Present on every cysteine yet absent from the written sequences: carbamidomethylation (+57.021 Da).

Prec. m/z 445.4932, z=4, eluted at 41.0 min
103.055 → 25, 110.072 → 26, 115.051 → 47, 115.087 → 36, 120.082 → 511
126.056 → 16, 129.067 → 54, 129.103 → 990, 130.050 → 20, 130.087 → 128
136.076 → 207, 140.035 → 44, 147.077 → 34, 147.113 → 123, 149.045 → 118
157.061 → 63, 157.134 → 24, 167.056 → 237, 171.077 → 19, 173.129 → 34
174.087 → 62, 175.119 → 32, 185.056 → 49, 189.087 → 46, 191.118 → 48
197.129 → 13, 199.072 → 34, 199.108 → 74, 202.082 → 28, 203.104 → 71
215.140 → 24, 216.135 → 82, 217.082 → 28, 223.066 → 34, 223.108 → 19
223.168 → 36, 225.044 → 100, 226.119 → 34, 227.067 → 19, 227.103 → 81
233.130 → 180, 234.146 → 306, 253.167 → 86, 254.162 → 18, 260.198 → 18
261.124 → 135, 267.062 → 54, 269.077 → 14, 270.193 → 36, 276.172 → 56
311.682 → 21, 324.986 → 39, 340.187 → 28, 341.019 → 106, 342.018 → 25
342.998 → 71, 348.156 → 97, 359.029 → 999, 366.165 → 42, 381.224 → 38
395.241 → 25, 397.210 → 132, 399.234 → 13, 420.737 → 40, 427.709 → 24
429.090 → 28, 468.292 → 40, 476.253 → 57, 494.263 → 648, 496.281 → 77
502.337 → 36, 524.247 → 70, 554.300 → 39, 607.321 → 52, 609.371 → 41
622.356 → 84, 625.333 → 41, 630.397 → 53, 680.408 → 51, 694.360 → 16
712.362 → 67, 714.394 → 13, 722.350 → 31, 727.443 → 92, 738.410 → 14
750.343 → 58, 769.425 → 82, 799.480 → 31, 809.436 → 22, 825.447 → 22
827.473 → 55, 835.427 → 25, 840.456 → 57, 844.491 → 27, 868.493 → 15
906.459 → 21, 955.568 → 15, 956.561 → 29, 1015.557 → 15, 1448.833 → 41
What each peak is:
147.113 → y1 +K
234.146 → y2 +S
397.210 → y3 +Y
199.108 → y3^2
494.263 → y4 +P
622.356 → y5 +K
311.682 → y5^2
769.425 → y6 +F
840.456 → y7 +A
420.737 → y7^2
1448.833 → y12
202.082 → b2 +NS
129.103 → y1-H2O
130.087 → y1-NH3
216.135 → y2-H2O
476.253 → y4-H2O
185.056 → b2-NH3
174.087 → a2
340.187 → internal PEL
348.156 → internal PYS
381.224 → internal ELR-H2O
399.234 → internal ELR
120.082 → immonium F
136.076 → immonium Y
Top hit: NSELRPELAFKPYSK [99%]
Modified residues: none; Elemental formula: C81H127N21O24; Theoretical neutral mass: 1777.9363 Da; Cleavages seen: 9 of 14; Measured neutral mass: 1777.944 Da

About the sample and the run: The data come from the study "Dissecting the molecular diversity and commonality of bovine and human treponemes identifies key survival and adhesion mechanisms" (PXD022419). Recorded for this sample: material: cell pellet. Proteolytic enzyme: trypsin. Instrument = Q Exactive.